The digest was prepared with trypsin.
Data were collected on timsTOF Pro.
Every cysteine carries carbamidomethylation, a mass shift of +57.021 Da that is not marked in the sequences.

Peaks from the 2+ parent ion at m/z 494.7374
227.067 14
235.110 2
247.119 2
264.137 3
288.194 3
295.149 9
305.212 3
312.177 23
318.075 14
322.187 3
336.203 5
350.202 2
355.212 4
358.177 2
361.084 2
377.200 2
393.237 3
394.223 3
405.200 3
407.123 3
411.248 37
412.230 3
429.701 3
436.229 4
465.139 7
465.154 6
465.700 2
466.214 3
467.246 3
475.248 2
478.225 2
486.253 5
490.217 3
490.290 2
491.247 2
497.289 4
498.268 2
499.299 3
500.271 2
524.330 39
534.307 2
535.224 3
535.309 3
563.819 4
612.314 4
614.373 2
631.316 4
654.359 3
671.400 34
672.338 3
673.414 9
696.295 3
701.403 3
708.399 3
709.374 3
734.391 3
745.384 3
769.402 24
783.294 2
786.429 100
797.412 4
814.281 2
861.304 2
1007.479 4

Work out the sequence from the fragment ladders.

The precursor sits at m/z 494.7374 with charge 2+, so the neutral mass is 987.460 Da.

Take water plus a proton (19.018) as the start and read the y series from the C-terminus:
y2 312.177: +293.159 = tentatively H + R, order unknown
y3 411.248: +99.071 = V
y4 524.330: +113.082 = L/I
y5 671.400: +147.070 = F
y6 786.429: +115.029 = D
Mass difference, last y ion to MH+: 202.04 = unidentified residues

The b series is read from the N-terminus and starts from a proton (1.007):
b? 318.075: +317.068 = unidentified residues
b? 465.139: +147.064 = F

Putting the steps together: <202.04>DFLV<293.159>. This is not a full sequence. L stands for leucine or isoleucine, which have the same mass.

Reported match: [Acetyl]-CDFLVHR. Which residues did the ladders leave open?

202.04 Da is [Acetyl]-C[Carbamidomethyl], whose residues add up to 202.041.
293.159 Da is HR, whose residues add up to 293.160.
The peptide's calculated mass is 987.460 Da.

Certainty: 99%
Marked peaks:
- y2, 312.177
- y3, 411.248
- y4, 524.330
- y5, 671.400
- y5(2+), 336.203
- y6, 786.429
- b2, 318.075
- b3, 465.139
- y2-17, 295.149
- y3-18, 393.237
- y3-17, 394.223
- y6-17, 769.402
- FLVH internal, 497.289